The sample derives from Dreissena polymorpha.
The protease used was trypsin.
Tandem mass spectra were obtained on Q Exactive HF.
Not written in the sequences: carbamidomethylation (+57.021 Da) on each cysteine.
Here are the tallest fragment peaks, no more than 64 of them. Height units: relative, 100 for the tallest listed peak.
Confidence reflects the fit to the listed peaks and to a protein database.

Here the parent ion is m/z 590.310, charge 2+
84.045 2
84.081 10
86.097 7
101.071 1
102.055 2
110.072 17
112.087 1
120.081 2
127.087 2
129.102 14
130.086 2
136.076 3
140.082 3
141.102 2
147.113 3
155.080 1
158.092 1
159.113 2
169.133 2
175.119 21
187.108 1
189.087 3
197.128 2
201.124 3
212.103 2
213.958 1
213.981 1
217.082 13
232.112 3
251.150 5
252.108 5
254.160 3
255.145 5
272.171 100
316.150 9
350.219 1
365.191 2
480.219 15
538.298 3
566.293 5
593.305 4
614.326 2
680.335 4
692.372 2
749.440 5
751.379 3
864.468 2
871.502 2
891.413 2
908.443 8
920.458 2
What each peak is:
272.171	y2
175.119	y1
110.072	imm H
480.219	HNID internal
217.082	b2
316.150	b3
908.443	b8
86.097	imm L/I
255.145	y2-17
252.108	HN internal
251.150	LH internal
566.293	b5
680.335	b6
751.379	y6
189.087	a2
254.160	y2-18
538.298	a5
864.468	y7
365.191	LHN internal
84.045	imm E-18
102.055	imm E
614.326	y5
891.413	b8-17
158.092	y1-17
350.219	VLH internal
112.087	imm R-17
Match: SEVLHNIDPR
Match confidence: 99%
Modifications: none; Matched intensity: 76%; Bonds covered: 7 of 9; Taxon: Dreissena polymorpha; Precursor neutral mass: 1178.605 Da; Order taken from the database: S1-E2, I7-D8